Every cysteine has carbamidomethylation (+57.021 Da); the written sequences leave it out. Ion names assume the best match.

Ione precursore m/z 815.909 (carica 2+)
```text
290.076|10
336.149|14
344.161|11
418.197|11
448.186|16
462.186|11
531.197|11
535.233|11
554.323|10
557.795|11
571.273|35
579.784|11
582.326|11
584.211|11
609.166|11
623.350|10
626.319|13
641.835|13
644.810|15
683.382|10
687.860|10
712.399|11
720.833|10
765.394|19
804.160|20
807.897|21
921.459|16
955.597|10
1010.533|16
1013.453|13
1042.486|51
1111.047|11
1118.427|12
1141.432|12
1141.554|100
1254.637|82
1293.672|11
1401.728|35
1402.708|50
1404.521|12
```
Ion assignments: b9 at 1010.533; b10 at 1141.554; b11 at 1254.637; y12 at 1402.708
ID: DLM[Oxidation]HGLITLMLDSR [20%] or PFRTESFTLDVYR [15%]
The evidence is split between these peptides.

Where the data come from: Sample from Mus musculus. The study asks how loss of the transmembrane protein TMEM232 causes immotile, malformed sperm and male infertility in mice. Sperm from caudal epididymides of three Tmem232 knockout and three wild-type adult mice were compared by TMT-labelled quantitative proteomics. Experimental condition: material: sperm from caudal epididymis; time: 8 weeks old; multiplexed genotypes: Tmem232 knockout and wild type. Digestion was done with trypsin. Measured on timsTOF Pro. Where isotope peaks gave a fragment's charge, it was converted to its singly charged m/z.